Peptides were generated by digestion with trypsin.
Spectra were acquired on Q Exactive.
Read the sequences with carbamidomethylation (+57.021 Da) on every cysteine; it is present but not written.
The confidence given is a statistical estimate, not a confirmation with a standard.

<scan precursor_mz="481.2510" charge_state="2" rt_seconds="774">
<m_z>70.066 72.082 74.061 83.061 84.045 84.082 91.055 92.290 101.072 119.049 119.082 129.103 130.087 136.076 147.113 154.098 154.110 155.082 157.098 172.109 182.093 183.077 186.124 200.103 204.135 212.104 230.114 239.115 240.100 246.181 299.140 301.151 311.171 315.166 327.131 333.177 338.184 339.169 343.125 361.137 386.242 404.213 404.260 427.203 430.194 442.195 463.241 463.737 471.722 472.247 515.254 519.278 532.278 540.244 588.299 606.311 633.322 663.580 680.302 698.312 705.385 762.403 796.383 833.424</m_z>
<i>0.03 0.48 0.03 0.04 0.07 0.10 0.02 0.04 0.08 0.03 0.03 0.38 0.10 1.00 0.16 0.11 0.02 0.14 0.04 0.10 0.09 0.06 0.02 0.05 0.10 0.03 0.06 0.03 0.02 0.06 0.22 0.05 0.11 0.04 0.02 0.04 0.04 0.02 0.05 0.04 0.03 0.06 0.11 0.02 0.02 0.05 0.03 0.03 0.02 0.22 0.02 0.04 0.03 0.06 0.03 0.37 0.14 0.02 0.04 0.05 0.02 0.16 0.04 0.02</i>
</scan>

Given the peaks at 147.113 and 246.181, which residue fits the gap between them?
The gap is 99.068, which matches valine (V), residue mass 99.068.

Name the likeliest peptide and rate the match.
QAGVSDGTVK
P(correct): 99%

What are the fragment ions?
72.082 is immonium V; 74.061 is immonium T; 84.045 is immonium Q-NH3; 84.082 is immonium K-NH3; 101.072 is a1; 129.103 is y1-H2O; 130.087 is y1-NH3; 147.113 is y1; 172.109 is a2; 182.093 is b2-H2O; 183.077 is b2-NH3; 200.103 is b2; 239.115 is b3-H2O; 240.100 is b3-NH3; 246.181 is y2; 315.166 is int. AGVS; 338.184 is b4-H2O; 339.169 is b4-NH3; 361.137 is int. SDGT; 386.242 is y4-H2O; 472.247 is prec-H2O++; 519.278 is y5; 540.244 is b6-H2O; 588.299 is y6-H2O; 606.311 is y6; 698.312 is b8-H2O; 705.385 is y7; 762.403 is y8
Probable co-eluting peptide: YYTQAEGK, charge 2, m/z 480.23; its peaks: 204.135 is y2; 333.177 is y3; 404.213 is y4; 532.278 is y5; 633.322 is y6; 796.383 is y7